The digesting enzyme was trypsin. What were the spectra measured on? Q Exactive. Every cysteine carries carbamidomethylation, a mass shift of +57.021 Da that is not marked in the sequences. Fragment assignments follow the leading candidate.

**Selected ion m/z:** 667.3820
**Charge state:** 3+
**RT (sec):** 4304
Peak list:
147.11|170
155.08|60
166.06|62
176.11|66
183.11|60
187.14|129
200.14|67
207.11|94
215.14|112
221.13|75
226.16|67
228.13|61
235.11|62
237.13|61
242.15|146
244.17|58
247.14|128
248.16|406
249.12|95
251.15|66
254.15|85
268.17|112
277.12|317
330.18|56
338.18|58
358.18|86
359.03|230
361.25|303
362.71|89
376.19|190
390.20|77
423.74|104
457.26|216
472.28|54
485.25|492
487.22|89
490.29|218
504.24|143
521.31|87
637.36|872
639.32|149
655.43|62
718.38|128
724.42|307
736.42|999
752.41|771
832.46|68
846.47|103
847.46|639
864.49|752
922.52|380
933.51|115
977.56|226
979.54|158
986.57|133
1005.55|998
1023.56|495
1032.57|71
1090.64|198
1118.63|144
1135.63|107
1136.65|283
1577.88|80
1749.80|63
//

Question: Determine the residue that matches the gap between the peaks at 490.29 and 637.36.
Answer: The interval measures 147.07 and matches phenylalanine (F), residue mass 147.07.

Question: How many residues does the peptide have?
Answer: Residue count: 18.

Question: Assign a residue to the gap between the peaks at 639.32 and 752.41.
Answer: Subtraction gives 113.09, which matches the residue mass of leucine or isoleucine (L/I) (113.08).

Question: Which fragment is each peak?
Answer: 147.11 is y1, 248.16 is y2, 361.25 is y3, 490.29 is y4, 637.36 is y5, 736.42 is y6, 864.49 is y7, 977.56 is y8, 1135.63 is y10, 249.12 is b2, 485.25 is b4, 639.32 is b6, 752.41 is b7, 922.52 is b9, 1023.56 is b10, 1136.65 is b11, 472.28 is y4-H2O, 237.13 is y4-NH3++, 846.47 is y7-H2O, 847.46 is y7-NH3, 423.74 is y7-H2O++, 330.18 is b3-H2O, 1005.55 is b10-H2O, 1118.63 is b11-H2O, 221.13 is a2, 457.26 is a4, 724.42 is a7, 155.08 is internal PG, 187.14 is internal TL-CO, 200.14 is internal QV-CO, 215.14 is internal TL, 228.13 is internal QV, 242.15 is internal LQ, 247.14 is internal VF, 268.17 is internal PGI, 277.12 is internal FE, 338.18 is internal TVH, 358.18 is internal VFE-H2O, 376.19 is internal VFE, 390.20 is internal FEI, 504.24 is internal QVFE

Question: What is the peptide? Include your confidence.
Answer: FTVHPGILGTLQVFEITK - 0.99

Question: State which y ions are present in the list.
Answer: y1, y2, y3, y4, y5, y6, y7, y8 and y10.

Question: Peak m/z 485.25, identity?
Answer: The annotation at m/z 485.25 is b4, which stands for the first 4 residues (FTVH), charge 1+.